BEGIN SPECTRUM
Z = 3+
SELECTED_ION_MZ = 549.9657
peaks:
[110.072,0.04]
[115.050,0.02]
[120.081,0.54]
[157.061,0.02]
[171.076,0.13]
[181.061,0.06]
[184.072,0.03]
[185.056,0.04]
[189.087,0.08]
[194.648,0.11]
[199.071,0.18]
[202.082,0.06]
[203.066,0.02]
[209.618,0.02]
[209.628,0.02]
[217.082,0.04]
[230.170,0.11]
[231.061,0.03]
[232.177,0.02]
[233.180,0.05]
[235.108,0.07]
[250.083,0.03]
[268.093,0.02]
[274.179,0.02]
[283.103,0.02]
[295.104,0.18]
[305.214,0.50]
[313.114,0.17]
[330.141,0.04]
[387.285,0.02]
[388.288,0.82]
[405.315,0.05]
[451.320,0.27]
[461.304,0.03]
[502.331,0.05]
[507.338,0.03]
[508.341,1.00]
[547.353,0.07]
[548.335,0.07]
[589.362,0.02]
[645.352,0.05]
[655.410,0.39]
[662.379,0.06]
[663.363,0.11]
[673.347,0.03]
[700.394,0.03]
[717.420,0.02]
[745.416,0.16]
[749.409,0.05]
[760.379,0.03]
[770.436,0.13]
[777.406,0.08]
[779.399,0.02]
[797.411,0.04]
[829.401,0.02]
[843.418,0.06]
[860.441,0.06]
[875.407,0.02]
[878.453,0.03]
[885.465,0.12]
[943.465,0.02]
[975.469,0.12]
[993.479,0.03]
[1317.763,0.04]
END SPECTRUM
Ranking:
1. ESNK[TMTpro]DDFGK[TMTpro] (0.99)
Formula: C59[13C]14H116N14[15N]4O24
Calculated mass: 1646.8761 Da
Bonds covered: 7 of 8
Neutral mass: 1646.875 Da
Order not shown by the fragments: E1-S2
Labelled peaks:
- 451.32: y_1
- 508.34: y_2
- 655.41: y_3
- 770.44: y_4
- 885.47: y_5
- 1317.76: y_6
- 217.08: b_2
- 878.45: b_5
- 993.48: b_6
- 199.07: b_2-H2O
- 313.11: b_3-H2O
- 745.42: b_4-H2O
- 860.44: b_5-H2O
- 975.47: b_6-H2O
- 189.09: a_2
- 184.07: internal SN-H2O
- 202.08: internal SN
- 203.07: internal DD-CO
- 231.06: internal DD
- 547.35: internal NK[TMTpro]
- 548.34: internal K[TMTpro]D
- 662.38: internal NK[TMTpro]D
- 663.36: internal K[TMTpro]DD
- 749.41: internal SNK[TMTpro]D
- 777.41: internal NK[TMTpro]DD
- 120.08: Imm-F
- 305.21: intact tag

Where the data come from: This sample is of Python bivittatus origin. The sample was digested using trypsin. MS used: Q Exactive HF-X. Fragment m/z values are singly charged equivalents where a charge could be assigned, and as recorded otherwise.